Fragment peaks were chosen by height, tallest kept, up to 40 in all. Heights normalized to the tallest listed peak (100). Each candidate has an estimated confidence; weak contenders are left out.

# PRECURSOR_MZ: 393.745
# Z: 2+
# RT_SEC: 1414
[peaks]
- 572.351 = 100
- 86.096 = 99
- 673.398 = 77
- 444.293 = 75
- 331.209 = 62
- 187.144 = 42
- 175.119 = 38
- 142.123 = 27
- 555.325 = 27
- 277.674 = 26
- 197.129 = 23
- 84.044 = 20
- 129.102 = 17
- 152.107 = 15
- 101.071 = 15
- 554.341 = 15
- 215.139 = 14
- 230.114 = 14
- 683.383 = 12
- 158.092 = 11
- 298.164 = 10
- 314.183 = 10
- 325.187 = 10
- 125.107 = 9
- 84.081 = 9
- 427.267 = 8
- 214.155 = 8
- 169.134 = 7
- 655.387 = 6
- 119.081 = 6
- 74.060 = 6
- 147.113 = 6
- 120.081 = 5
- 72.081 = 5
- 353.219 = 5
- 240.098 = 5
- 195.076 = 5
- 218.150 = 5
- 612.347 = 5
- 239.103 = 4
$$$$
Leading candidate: LTQLGVR 0.90
Modifications: none
Elemental formula: C34H63N11O10
Matched intensity: 77%
Bond coverage: 5 of 6
Precursor neutral mass: 785.475 Da
Order not fixed by the main ion series: G5-V6
Matched peaks: imm(V) = 72.08, imm(T) = 74.06, imm(Q-NH3) = 84.04, imm(L/I) = 86.10, imm(Q) = 101.07, y_1-NH3 = 158.09, y_1 = 175.12, a_2 = 187.14, b_2-H2O = 197.13, b_2 = 215.14, TQ internal = 230.11, y_3-NH3 = 314.18, b_3-H2O = 325.19, y_3 = 331.21, y_4-NH3 = 427.27, y_4 = 444.29, y_5-NH3 = 555.33, y_5 = 572.35, y_6-H2O = 655.39, y_6 = 673.40

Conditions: The sample is from Lathyrus oleraceus. The digesting enzyme was trypsin. Instrument of acquisition: Orbitrap Eclipse.